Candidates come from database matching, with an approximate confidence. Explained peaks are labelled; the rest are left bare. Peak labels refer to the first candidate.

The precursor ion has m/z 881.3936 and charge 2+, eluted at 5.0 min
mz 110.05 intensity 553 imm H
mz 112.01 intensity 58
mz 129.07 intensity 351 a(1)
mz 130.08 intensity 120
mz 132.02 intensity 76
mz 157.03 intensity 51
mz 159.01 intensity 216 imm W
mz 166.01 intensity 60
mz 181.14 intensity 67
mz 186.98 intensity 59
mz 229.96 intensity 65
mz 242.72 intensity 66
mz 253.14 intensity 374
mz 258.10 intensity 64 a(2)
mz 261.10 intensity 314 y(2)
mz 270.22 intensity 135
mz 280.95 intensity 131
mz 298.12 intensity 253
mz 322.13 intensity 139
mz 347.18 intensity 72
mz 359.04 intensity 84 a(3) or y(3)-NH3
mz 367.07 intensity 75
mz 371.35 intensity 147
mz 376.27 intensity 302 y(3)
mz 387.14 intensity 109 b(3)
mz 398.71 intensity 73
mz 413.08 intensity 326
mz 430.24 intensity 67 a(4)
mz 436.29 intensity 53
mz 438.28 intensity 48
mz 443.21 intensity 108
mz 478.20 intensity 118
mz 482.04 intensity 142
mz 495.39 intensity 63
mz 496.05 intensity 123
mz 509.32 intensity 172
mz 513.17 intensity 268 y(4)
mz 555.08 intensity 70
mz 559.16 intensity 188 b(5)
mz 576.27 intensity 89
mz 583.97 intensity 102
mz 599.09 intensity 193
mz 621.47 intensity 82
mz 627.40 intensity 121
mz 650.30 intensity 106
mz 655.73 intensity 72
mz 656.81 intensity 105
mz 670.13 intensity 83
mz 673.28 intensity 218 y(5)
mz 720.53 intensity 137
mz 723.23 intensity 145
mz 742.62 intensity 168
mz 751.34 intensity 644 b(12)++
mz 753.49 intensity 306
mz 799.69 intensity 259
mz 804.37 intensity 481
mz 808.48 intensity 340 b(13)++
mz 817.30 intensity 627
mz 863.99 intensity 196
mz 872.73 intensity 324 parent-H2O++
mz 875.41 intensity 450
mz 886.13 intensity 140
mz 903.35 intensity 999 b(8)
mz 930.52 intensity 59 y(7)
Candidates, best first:
  RETATC[Carbamidomethyl]LAWC[Carbamidomethyl]HDNK (prob. 99%)
Modifications: carbamidomethylation on C6 and carbamidomethylation on C10
Molecular formula: C72H112N24O24S2
Theoretical neutral mass: 1760.7723 Da
Matched intensity: 42%
Bonds covered: 9 of 13
Residues the ladder does not order: R1-T3, A4-T5, C6-L7

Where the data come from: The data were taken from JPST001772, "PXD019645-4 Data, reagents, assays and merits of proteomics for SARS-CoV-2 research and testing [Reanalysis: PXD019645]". For digestion, trypsin was used. Mass spectrometer: Orbitrap Fusion Lumos. Fragments were measured at unit resolution, so match them within 0.5 m/z.